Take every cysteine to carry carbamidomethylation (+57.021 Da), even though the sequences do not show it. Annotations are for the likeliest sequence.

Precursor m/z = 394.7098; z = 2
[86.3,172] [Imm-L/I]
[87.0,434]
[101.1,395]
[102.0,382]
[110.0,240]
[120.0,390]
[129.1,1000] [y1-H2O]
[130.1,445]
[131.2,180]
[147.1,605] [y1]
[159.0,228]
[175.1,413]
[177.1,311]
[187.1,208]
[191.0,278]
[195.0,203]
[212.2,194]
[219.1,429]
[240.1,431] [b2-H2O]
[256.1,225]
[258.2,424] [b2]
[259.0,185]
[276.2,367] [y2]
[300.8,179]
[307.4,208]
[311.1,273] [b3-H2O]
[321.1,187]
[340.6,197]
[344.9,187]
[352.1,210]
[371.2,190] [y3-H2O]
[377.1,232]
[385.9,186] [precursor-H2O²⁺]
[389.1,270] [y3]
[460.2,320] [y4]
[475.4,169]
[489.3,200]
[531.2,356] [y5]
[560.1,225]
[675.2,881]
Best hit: EQAALEK [99%]
Modified residues: none | Formula: C33H57N9O13 | Theoretical neutral mass: 787.4076 Da | Mass error: -3.2 ppm | Intensity explained: 36% | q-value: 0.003 | Protein: Coiled-coil domain-containing protein 93 (CCDC93, Q567U6) | Protein positions: 367-373 | Protein's organism: Homo sapiens | Order taken from the database: E1-Q2

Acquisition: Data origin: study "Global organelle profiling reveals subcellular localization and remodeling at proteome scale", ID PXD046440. Species listed for the study: Homo sapiens and Human coronavirus OC43. The sample: strain: HEK293; material: cells. Proteolytic enzyme: trypsin. Tandem mass spectra were obtained on Orbitrap Fusion Lumos by means of HCD fragmentation. Expect fragment mass errors of up to 0.5 m/z.